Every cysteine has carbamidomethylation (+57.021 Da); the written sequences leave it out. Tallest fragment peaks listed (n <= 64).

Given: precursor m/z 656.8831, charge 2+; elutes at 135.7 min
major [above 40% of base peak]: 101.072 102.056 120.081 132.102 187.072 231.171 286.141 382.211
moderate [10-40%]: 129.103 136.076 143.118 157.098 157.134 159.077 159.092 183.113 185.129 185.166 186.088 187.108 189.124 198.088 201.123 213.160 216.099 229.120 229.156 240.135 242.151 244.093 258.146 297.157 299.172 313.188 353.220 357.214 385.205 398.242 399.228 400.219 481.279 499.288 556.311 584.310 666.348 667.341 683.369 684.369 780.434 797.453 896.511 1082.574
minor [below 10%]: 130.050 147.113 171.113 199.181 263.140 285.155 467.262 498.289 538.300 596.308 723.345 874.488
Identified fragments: [(101.072, "immonium Q"), (102.056, "immonium E"), (132.102, "y1"), (157.134, "a2"), (185.129, "b2"), (213.160, "y2-H2O"), (231.171, "y2"), (285.155, "internal-VGQ"), (286.141, "internal-VGE"), (299.172, "internal-GQI"), (313.188, "b3"), (382.211, "b4-H2O"), (398.242, "internal-VGQI"), (399.228, "y4-H2O"), (400.219, "b4"), (481.279, "b5-H2O"), (498.289, "y5-H2O"), (499.288, "b5"), (538.300, "b6-H2O"), (556.311, "b6"), (667.341, "b7-NH3"), (684.369, "b7"), (780.434, "b8-NH3"), (797.453, "b8")]
Leading candidate: ALQSVGQIVGEVL - firm
Monoisotopic mass: 1311.7398 Da
Precursor mass error: +9.0 ppm
Intensity explained: 53%
Bond coverage: 9 of 12
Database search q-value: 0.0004
Specificity: one end was not made by the enzyme
Residues the ladder does not order: A1-L2, V9-E11

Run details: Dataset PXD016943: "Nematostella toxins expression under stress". The sample was sourced from Nematostella vectensis. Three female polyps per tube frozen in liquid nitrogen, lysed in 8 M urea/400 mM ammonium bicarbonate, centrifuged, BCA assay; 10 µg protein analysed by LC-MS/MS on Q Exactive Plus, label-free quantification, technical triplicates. Sample conditions: material: whole polyps (3 females pooled); strain: North Carolina population; treatment: control (20 °C, normal conditions). Proteins were digested with trypsin. The peptide ions were fragmented by HCD.